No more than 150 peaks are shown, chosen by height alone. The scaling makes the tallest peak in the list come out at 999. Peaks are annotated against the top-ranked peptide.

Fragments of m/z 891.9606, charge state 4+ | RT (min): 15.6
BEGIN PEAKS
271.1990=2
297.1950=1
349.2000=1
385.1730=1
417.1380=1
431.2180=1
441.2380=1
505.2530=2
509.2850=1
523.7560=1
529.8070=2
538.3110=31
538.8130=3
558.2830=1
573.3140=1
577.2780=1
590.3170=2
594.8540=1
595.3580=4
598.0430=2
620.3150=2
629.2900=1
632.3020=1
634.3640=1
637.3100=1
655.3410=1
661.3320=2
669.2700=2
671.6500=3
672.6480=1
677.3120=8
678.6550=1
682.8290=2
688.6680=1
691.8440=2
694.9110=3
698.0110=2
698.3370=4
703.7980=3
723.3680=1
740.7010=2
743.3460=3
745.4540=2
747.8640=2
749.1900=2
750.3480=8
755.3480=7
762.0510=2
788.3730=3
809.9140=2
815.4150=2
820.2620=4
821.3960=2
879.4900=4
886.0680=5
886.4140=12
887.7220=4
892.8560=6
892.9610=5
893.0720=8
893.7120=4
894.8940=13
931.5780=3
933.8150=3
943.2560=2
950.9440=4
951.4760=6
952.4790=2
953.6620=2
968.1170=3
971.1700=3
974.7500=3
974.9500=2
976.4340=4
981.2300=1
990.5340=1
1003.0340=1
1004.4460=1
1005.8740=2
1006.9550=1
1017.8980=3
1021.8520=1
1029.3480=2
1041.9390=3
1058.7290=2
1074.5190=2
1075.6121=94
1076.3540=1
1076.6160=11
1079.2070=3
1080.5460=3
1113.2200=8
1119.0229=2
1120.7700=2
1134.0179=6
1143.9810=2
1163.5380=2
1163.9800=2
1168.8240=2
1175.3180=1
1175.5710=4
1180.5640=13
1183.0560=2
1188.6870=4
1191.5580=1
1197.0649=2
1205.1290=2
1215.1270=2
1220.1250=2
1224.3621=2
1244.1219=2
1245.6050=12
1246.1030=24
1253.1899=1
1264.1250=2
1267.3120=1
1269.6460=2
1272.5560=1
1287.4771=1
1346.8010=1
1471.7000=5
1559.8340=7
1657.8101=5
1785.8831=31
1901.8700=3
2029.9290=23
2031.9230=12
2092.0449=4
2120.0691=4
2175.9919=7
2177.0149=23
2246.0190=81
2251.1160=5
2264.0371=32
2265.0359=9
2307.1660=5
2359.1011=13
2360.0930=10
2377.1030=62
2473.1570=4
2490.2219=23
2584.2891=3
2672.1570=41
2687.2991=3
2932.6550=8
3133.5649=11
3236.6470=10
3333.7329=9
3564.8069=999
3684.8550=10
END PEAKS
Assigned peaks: p (3564.8069) | y9 (1075.6121) | b20-H2O (2246.0190) | b21 (2377.1030) | b20 (2264.0371) | y9^2+ (538.3110) | b22^2+ 13C (1246.1030) | b18 (2029.9290) | b22 (2490.2219) | b19 (2177.0149) | b21-H2O (2359.1011) | b21-NH3^2+ (1180.5640) | b22^2+ (1245.6050) | b16^2+ (886.4140) | y9 13C (1076.6160) | b21-H2O 13C (2360.0930) | b20 13C (2265.0359) | b18^3+ (677.3120) | b20^3+ (755.3480) | b15 (1657.8101) | b22-NH3 (2473.1570) | b17^2+ (950.9440) | y7 (879.4900) | y10 (1188.6870) | y28^3+ (1079.2070) | y9^2+ 13C (538.8130) | y12^2+ (694.9110) | y22 (2584.2891) | y21^2+ (1244.1219) | b14^2+ (747.8640) | y9-NH3^2+ (529.8070) | b11^2+ (590.3170) | PTEG internal (385.1730) | y10^2+ (594.8540) | b18-NH3^2+ (1006.9550) | b6-H2O (637.3100)
First choice: VMVTSHLGRPTEGEYNEEFSLLPVVNYLKDK - possible
Measured neutral mass: 3563.813 Da

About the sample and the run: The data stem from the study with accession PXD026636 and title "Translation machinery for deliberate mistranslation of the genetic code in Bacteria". The biological source of the sample is Escherichia coli. The protein sample was treated with trypsin for digestion. Spectra were acquired on timsTOF Pro.